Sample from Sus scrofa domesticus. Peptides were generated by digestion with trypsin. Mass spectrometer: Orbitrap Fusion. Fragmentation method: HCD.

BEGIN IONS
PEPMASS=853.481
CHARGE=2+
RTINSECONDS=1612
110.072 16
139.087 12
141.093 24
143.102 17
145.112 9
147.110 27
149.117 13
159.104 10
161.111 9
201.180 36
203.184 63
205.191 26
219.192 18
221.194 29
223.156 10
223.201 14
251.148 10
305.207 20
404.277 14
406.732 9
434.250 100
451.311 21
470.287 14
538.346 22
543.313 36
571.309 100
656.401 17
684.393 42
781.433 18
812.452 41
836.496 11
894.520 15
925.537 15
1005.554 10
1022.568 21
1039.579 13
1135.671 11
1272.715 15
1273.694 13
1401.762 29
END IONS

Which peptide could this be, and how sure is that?
(itraq8)-EHIQLNESK(itraq8)
Conf.: confident, 99%

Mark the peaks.
y(1) +K(itraq8) = 451.311 | y(2) +S = 538.346 | y(4) +NE = 781.433 | y(5) +L = 894.520 | y(6) +Q = 1022.568 | y(7) +I = 1135.671 | y(8) +H = 1272.715 | b(1) +(itraq8)-E = 434.250 | b(2) +H = 571.309 | b(3) +I = 684.393 | b(4) +Q = 812.452 | b(4)++ = 406.732 | b(5) +L = 925.537 | b(6) +N = 1039.579 | y(6)-NH3 = 1005.554 | a(2) = 543.313 | a(3) = 656.401 | internal HI-CO = 223.156 | internal HI = 251.148 | immonium H = 110.072

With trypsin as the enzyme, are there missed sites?
No missed cleavages.

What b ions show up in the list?
b1, b2, b3, b4, b5 and b6.